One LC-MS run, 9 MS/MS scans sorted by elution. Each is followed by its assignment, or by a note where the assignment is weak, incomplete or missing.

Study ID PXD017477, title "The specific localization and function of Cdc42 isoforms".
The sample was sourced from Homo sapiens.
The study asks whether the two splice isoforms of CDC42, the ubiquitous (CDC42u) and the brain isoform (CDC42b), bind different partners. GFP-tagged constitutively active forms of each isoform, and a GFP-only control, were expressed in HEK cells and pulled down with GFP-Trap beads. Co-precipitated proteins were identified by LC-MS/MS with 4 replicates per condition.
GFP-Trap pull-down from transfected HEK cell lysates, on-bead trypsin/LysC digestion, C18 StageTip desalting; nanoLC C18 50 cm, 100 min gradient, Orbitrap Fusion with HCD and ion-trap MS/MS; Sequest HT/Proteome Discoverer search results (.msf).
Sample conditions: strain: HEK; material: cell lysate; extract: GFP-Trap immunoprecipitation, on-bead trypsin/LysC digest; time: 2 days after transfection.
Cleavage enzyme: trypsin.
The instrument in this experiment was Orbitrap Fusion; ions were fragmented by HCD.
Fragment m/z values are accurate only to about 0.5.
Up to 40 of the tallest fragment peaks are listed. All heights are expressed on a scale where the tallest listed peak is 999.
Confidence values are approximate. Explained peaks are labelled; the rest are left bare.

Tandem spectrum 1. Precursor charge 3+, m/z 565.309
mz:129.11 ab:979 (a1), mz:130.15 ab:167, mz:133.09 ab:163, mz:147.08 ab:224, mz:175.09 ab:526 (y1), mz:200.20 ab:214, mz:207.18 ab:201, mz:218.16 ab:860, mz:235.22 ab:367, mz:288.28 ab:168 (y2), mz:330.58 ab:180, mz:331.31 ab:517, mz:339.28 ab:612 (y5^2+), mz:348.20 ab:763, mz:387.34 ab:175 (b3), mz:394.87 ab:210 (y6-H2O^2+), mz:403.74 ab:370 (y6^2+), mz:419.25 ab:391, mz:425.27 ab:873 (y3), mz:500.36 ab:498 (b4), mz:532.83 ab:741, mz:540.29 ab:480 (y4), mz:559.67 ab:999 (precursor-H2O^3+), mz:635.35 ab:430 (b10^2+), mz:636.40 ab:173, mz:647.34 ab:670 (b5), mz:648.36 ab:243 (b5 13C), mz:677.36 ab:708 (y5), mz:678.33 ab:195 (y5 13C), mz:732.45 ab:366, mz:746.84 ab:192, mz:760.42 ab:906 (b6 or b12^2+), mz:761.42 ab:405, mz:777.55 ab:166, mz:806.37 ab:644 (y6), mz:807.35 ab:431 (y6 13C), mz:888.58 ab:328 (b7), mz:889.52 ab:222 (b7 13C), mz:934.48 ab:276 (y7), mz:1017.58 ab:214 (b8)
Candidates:
  RTELFLKEHDHLR - 99%

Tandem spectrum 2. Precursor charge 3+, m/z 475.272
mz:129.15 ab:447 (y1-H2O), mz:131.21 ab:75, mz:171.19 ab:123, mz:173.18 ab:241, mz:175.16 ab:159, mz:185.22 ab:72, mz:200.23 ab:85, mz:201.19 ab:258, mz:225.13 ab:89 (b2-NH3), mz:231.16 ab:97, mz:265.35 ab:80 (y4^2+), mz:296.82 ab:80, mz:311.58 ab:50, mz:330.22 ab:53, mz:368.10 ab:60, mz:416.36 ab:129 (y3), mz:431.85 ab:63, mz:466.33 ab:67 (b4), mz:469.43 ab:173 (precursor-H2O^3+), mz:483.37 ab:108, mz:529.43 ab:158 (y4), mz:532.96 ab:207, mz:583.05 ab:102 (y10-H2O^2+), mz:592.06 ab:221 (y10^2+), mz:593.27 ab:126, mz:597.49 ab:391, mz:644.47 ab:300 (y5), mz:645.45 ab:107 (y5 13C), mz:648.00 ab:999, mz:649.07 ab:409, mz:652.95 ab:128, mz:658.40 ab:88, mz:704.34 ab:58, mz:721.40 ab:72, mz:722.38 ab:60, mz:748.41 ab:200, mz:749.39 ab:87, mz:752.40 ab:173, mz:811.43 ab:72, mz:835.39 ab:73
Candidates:
  LQHSNSLDLLRK - 90%

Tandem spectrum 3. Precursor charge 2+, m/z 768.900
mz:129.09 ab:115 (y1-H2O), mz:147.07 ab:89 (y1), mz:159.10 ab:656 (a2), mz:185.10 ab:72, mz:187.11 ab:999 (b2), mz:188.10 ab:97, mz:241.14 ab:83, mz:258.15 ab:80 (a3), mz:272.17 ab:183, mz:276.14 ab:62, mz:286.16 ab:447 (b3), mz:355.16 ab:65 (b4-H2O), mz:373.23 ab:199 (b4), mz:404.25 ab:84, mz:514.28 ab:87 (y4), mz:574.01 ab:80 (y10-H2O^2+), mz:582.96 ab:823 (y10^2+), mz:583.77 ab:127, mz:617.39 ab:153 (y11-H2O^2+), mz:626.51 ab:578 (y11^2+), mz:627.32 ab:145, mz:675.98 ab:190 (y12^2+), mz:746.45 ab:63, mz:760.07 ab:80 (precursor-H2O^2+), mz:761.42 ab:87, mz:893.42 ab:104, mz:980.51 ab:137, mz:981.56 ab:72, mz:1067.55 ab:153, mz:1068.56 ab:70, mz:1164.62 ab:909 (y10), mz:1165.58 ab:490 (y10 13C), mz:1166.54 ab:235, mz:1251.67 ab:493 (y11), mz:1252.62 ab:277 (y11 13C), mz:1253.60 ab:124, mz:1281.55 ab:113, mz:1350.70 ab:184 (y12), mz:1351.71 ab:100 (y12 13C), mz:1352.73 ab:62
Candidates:
  VSVSTQAGHRHETK - 90%

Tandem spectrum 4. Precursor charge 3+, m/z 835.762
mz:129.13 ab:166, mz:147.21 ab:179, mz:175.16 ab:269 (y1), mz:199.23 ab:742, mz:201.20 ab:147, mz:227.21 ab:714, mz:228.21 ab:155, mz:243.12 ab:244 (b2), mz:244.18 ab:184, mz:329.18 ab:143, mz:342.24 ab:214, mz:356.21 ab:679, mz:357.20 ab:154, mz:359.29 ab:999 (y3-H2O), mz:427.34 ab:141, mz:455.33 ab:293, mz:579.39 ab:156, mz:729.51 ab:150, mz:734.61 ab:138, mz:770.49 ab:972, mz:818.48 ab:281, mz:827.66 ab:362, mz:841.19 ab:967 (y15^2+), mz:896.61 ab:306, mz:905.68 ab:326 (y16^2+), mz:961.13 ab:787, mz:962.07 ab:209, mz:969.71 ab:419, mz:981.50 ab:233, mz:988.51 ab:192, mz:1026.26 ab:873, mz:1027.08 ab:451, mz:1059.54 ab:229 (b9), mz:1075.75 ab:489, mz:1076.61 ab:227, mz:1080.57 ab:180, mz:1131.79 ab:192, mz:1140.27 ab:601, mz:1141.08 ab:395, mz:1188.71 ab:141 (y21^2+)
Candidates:
  ELQVILESM[+15.9949]VSLTQELCPVAMR - 35%
  DDPVTNLNNAFEVAEKYLDIPK - 30%
  ELQVILESMVSLTQELCPVAM[+15.9949]R - 10%

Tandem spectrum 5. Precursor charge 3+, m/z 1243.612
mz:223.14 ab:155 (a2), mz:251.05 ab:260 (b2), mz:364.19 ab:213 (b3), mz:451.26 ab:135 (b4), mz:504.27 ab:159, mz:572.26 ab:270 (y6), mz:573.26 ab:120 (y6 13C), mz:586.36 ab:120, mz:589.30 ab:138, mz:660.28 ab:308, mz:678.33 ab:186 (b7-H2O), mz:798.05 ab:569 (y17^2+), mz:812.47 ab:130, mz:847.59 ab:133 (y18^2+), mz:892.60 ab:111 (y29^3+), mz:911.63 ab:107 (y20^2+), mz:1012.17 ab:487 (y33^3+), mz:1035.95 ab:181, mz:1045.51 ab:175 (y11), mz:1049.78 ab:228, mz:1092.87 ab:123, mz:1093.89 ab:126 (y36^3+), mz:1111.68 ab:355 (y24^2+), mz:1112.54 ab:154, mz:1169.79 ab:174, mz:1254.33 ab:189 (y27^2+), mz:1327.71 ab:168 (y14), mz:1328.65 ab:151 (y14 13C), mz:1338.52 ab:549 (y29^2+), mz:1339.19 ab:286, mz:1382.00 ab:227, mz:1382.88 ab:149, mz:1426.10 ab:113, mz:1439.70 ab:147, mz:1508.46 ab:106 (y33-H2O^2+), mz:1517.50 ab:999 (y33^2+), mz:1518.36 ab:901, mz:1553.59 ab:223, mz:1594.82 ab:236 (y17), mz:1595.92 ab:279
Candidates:
  SYLSSSAPSSSPAGLDGSQQGAVPGLGPKPGCTDLGTGPK - 90%

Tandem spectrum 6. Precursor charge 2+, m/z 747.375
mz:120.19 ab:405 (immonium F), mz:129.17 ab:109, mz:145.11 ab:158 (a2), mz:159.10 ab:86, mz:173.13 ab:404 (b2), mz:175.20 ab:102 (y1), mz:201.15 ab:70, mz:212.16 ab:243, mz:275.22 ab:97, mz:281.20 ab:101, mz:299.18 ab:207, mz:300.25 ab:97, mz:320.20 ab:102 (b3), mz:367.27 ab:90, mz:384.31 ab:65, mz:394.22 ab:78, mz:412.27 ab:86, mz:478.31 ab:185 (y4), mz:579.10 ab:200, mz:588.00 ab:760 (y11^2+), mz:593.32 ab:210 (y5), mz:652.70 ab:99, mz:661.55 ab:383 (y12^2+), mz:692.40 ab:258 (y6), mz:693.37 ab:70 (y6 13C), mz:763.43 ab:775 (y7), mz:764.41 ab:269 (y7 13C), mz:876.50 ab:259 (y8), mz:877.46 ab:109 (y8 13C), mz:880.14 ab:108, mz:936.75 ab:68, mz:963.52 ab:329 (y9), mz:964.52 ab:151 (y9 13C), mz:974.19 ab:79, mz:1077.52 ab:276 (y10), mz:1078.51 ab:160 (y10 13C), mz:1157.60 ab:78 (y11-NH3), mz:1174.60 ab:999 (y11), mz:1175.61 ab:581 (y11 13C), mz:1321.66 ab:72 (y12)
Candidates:
  TAFPNSIAVDLCSR - 90%

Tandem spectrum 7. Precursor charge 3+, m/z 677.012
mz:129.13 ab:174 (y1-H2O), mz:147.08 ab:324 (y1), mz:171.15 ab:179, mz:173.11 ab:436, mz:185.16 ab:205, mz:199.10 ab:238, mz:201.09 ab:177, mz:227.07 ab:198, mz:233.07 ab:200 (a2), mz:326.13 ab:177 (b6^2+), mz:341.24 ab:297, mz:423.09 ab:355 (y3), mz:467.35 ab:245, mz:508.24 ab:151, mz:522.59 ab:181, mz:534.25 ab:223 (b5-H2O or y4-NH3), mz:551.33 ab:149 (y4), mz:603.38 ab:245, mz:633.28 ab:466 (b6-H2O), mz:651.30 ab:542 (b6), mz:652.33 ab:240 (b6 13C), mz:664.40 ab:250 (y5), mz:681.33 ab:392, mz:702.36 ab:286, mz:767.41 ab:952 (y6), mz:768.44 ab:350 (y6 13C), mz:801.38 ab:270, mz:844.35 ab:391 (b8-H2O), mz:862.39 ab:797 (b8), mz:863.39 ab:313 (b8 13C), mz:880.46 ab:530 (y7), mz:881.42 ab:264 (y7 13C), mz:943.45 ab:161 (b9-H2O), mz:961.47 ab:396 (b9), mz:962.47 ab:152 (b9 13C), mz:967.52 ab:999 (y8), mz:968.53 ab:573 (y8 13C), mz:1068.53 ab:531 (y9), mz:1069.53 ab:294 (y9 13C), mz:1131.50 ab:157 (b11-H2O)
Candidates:
  EMGPHVPNVTSLCLQYIK - 90%

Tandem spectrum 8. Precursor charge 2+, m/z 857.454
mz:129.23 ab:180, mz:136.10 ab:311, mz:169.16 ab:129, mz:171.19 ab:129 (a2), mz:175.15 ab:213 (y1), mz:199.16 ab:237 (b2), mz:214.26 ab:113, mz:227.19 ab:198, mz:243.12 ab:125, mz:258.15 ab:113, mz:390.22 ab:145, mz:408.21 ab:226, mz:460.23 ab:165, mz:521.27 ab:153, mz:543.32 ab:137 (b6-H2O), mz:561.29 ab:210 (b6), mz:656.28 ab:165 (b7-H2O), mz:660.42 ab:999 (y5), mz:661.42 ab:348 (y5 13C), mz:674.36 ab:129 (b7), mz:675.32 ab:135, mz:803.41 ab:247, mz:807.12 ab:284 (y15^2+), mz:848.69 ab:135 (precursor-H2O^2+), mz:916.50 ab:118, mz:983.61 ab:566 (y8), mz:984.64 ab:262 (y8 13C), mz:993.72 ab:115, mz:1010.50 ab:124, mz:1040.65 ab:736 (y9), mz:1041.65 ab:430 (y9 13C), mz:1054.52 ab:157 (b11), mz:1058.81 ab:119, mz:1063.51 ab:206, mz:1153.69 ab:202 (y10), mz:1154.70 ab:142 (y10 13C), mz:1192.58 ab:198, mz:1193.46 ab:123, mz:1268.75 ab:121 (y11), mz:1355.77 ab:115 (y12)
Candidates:
  TPGCSDLGPLIPQFLR - 90%

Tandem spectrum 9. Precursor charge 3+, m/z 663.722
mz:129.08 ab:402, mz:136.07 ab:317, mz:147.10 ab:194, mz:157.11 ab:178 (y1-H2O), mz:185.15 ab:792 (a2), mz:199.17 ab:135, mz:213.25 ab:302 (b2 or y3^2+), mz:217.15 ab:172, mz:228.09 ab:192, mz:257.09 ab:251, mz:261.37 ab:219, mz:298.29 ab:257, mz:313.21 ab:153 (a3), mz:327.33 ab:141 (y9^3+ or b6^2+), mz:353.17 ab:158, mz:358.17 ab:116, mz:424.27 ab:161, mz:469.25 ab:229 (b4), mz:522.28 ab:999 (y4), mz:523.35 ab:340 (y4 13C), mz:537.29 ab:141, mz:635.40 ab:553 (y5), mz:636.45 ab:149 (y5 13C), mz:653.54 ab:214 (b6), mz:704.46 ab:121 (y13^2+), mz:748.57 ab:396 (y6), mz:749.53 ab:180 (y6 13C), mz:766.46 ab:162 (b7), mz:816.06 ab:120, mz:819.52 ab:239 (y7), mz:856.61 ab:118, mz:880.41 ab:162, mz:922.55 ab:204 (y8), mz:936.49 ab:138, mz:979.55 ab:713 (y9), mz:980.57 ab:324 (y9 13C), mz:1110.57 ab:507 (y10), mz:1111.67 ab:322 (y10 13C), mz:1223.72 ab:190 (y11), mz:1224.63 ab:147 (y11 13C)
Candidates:
  IVQQIAILMGCAILPHLR - 90%